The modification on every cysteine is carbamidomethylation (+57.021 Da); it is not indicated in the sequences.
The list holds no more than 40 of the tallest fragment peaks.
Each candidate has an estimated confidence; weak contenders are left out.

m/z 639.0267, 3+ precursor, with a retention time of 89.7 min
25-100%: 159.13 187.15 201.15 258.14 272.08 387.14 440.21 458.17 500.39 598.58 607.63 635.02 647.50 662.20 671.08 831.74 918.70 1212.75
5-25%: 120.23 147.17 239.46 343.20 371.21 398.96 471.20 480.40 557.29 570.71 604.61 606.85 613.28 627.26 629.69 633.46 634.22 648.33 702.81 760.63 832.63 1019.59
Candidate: SVAEAVQPNTSALFILVR, 99%
Calculated monoisotopic mass: 1914.0575 Da
Share of listed intensity explained: 65%
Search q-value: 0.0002
Observed mass: 1914.058 Da
Order not shown by the fragments: S1-V2, E4-A5, P8-N9, I15-R18
Labelled peaks: 120.23 (imm. F), 159.13 (a2), 187.15 (b2), 258.14 (b3), 343.20 (b7^2), 387.14 (b4 or y3), 440.21 (b5-18 or b9-18^2), 458.17 (b5), 500.39 (y4), 557.29 (b6), 606.85 (y11-18^2), 633.46 (prec-18^3), 635.02 (b13^2), 647.50 (y5), 648.33 (y5 13C), 671.08 (y12-18^2), 760.63 (y6), 831.74 (y7), 832.63 (y7 13C), 918.70 (y8), 1019.59 (y9), 1212.75 (y11-18)

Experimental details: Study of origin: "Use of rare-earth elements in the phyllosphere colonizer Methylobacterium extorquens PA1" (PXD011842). Organism of origin: Methylorubrum extorquens PA1. Sample conditions: strain: PA1; material: bacterial cells; setting: in planta (Arabidopsis thaliana phyllosphere). The digesting enzyme was trypsin. Instrument: Orbitrap Fusion (fragmentation by HCD). Fragment m/z values are accurate only to about 0.5.